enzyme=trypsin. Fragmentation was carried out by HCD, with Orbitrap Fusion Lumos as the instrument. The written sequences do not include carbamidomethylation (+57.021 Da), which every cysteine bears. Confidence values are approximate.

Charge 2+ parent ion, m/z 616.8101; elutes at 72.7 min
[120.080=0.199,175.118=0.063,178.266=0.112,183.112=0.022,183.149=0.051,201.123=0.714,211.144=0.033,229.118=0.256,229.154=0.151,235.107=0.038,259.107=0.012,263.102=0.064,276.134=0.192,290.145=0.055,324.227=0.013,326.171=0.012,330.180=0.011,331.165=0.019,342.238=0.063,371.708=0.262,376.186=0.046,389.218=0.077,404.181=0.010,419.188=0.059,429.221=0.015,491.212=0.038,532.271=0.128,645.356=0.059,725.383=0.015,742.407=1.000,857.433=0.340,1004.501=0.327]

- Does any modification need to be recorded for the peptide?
  No, none.

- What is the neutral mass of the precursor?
  M = (m/z − 1.00728) × 2 = 1231.606 Da.

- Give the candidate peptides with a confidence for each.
  DLFDPIIEDR - 0.99

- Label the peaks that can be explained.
  120.080 (Imm-F) | 175.118 (y1) | 183.149 (internal PI-28) | 201.123 (a2) | 211.144 (internal PI) | 229.118 (b2) | 235.107 (internal FD-28) | 263.102 (internal FD) | 290.145 (y2) | 324.227 (internal PII) | 326.171 (internal DPI) | 371.708 (y6^2+) | 376.186 (b3) | 419.188 (y3) | 429.221 (y7^2+) | 491.212 (b4) | 532.271 (y4) | 645.356 (y5) | 725.383 (y6-17) | 742.407 (y6) | 857.433 (y7) | 1004.501 (y8)

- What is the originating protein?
  Creatine kinase B-type (CKB, A0A096NJY5, Papio anubis), residues 99 to 108.

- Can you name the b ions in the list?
  b2, b3 and b4.